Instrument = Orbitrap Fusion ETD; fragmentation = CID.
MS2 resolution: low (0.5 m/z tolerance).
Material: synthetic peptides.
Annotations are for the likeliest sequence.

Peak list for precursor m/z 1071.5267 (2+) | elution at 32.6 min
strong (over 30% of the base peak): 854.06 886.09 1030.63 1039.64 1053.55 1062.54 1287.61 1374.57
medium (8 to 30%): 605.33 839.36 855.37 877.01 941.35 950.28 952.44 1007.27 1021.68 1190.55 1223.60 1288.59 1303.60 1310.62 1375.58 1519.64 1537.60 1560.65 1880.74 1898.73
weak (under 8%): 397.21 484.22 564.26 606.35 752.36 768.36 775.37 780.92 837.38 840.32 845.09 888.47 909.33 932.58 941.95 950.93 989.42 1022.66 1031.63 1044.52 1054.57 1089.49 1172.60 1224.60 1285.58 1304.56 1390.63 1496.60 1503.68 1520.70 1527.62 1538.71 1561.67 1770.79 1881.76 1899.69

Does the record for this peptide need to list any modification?
Yes. Modification entry: oxidation on M14.

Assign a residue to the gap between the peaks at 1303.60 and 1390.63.
Here the gap is 87.03, a match for serine (S) with its residue mass of 87.03.

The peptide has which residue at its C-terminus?
Lysine (K)

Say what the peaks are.
605.33 y(5), 752.36 y(6) +M[+15.9949], 839.36 y(7) +S, 1053.55 y(9) +TL, 1287.61 y(11) +PH, 1374.57 y(12) +S, 1503.68 y(13) +E, 1560.65 y(14) +G, 780.92 y(14) 2+, 1770.79 y(16) +PL, 886.09 y(16) 2+, 1007.27 y(18) 2+ +LE, 768.36 b(7), 855.37 b(8) +S, 1089.49 b(10) +PH, 1303.60 b(12) +TL, 1390.63 b(13) +S, 1537.60 b(14) +M[+15.9949], 1898.73 b(17) +PTY, 877.01 y(16)-H2O 2+, 564.26 b(5)-H2O, 1285.58 b(12)-H2O, 1519.64 b(14)-H2O, 1880.74 b(17)-H2O, 941.35 y(17)-H2O 2+ or b(17)-H2O 2+, 950.28 y(17) 2+ or b(17) 2+, 952.44 y(8) or b(9), 1190.55 y(10) or b(11), 1062.54 precursor-H2O 2+, 606.35 y(5) isotope, 840.32 y(7) isotope, 1054.57 y(9) isotope, 1288.59 y(11) isotope, 1304.56 b(12) isotope, 1375.58 y(12) isotope, 1538.71 b(14) isotope, 1561.67 y(14) isotope, 1881.76 b(17)-H2O isotope, 1899.69 b(17) isotope

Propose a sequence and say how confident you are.
ELEPLGESPHTLSM[+15.9949]PTYPK, probability 99%

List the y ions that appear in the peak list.
y5, y6, y7, y9, y11, y12, y13, y14, y16 and y18.

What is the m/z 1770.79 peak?
m/z 1770.79: y(16), the last 16 residues (PLGESPHTLSMPTYPK), charge 1+.

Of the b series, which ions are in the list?
b7, b8, b10, b12, b13, b14 and b17.